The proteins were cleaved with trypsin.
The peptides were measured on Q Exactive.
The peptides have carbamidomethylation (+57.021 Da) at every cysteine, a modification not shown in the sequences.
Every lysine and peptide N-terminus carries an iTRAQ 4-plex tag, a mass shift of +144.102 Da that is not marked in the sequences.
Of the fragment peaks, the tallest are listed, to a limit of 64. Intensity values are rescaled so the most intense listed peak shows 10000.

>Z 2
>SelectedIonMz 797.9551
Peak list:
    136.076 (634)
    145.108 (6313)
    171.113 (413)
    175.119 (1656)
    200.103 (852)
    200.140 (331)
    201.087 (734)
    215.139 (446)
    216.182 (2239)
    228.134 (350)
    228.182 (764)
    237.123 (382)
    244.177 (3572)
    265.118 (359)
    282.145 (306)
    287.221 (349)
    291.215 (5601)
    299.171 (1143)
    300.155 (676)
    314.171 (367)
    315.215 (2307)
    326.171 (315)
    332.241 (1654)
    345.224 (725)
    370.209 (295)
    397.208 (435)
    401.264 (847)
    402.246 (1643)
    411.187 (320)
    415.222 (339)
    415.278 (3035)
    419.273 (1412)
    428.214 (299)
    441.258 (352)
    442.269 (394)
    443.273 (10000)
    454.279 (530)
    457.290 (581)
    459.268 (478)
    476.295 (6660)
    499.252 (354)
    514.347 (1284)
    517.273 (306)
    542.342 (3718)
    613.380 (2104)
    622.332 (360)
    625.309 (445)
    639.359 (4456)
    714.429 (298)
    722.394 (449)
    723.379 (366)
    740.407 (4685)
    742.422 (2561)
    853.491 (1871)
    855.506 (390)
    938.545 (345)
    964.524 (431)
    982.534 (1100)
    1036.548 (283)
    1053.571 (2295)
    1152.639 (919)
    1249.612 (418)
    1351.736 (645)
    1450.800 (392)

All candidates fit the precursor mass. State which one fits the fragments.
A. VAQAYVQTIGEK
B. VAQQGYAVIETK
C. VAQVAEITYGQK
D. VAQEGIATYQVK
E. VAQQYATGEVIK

(C)
Match counts for b and y ions: 6 for A, 6 for B, 17 for C, 8 for D and 6 for E.

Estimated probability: 99%
Explained peaks:
- 136.076: immonium Y
- 145.108: intact tag
- 171.113: int(VA)
- 200.103: int(AQ)
- 200.140: int(QV-28)
- 201.087: int(AE)
- 215.139: int(IT)
- 216.182: a1
- 228.134: int(QV)
- 237.123: int(TY-28)
- 244.177: b1
- 265.118: int(TY)
- 282.145: int(VAE-18)
- 287.221: a2
- 291.215: y1
- 299.171: int(AQV)
- 300.155: int(VAE)
- 314.171: int(AEI)
- 315.215: b2
- 370.209: int(AQVA)
- 401.264: y2-18
- 402.246: y2-17
- 415.222: int(AEIT)
- 415.278: a3
- 419.273: y2
- 428.214: int(QVAE)
- 443.273: b3
- 459.268: y3-17
- 476.295: y3
- 514.347: a4
- 542.342: b4
- 613.380: b5
- 622.332: y4-17
- 639.359: y4
- 714.429: a6
- 722.394: y5-18
- 723.379: y5-17
- 740.407: y5
- 742.422: b6
- 853.491: y6
- 855.506: b7
- 938.545: b8-18
- 964.524: y7-18
- 982.534: y7
- 1036.548: y8-17
- 1053.571: y8
- 1152.639: y9
- 1351.736: y11